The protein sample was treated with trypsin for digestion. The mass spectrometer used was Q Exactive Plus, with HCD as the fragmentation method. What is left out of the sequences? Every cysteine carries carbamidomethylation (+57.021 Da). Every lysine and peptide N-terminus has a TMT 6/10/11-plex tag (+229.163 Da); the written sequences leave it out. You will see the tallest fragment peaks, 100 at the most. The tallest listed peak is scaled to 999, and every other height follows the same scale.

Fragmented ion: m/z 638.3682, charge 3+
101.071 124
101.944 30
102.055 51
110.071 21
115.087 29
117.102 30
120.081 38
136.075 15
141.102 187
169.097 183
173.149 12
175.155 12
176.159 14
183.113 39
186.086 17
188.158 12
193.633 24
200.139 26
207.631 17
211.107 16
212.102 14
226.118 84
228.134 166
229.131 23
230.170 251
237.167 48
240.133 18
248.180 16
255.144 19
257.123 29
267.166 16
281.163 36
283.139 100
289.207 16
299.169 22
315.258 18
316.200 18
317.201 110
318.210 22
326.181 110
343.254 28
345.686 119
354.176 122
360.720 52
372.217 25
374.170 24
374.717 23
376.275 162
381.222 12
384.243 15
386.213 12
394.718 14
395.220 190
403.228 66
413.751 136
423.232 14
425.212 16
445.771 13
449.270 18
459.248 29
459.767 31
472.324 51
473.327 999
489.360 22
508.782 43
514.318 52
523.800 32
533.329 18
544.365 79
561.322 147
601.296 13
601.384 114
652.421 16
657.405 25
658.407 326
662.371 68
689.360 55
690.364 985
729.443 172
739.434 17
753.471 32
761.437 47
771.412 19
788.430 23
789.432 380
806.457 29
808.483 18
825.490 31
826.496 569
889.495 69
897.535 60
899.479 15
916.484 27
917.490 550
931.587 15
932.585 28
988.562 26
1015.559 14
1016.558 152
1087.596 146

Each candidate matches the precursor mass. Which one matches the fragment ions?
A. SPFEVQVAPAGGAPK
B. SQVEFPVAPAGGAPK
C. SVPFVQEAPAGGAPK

Best fit: A
Matched b and y ions per candidate: 18 for A, 15 for B and 14 for C.

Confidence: 99%
Interpreted peaks: 376.28 y1; 473.33 y2; 237.17 y2²⁺; 544.37 y3; 601.38 y4; 658.41 y5; 729.44 y6; 826.50 y7; 413.75 y7²⁺; 897.54 y8; 449.27 y8²⁺; 317.20 b1; 561.32 b3; 690.36 b4; 789.43 b5; 917.49 b6; 1016.56 b7; 1087.60 b8; 899.48 b6-H2O; 289.21 a1; 533.33 a3; 662.37 a4; 761.44 a5; 889.50 a6; 988.56 a7; 141.10 int AP-CO; 169.10 int AP; 186.09 int AGG; 200.14 int VQ-CO; 226.12 int PAG; 228.13 int VQ; 240.13 int APA; 257.12 int AGGA; 283.14 int PAGG; 299.17 int QVA; 354.18 int PAGGA; 374.17 int PFE; 601.30 int PFEVQ; 101.07 Imm-Q; 102.06 Imm-E; 120.08 Imm-F; 230.17 intact tag